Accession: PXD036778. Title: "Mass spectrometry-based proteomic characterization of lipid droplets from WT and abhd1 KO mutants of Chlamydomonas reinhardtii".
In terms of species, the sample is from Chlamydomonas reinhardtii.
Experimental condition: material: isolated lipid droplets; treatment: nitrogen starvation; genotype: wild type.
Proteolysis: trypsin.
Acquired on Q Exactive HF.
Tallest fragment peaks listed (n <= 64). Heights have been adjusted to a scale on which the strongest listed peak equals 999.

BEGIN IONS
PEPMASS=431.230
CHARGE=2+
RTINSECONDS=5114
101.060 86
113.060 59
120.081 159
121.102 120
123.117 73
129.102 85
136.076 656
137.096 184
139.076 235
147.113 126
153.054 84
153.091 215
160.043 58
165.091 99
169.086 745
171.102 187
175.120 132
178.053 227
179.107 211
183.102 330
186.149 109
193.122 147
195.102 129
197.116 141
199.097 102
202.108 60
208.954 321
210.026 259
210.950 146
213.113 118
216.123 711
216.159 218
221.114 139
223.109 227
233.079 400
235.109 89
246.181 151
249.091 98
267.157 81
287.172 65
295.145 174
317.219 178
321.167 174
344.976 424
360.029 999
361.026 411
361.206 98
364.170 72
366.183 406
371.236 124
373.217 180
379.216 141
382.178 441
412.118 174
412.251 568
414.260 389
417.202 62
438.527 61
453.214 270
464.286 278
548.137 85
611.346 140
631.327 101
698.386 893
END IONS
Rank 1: YSFFAVK, 0.99
Modified residues: none | Monoisotopic mass: 860.4432 Da | Matched intensity: 19% | Bond coverage: 5 of 6 | Protein: Very-long-chain (3R)-3-hydroxyacyl-CoA dehydratase (CHLRE_03g167924v5, A0A2K3DWV5) | Location: 141-147 | Species: Chlamydomonas reinhardtii | Stretches of unproven order: S2-F3
Assigned peaks:
| m/z | ion |
|---|---|
| 120.081 | imm. F |
| 129.102 | y1-H2O |
| 136.076 | imm. Y |
| 147.113 | y1 |
| 223.109 | a2 |
| 246.181 | y2 |
| 317.219 | y3 |
| 464.286 | y4 |
| 698.386 | y6 |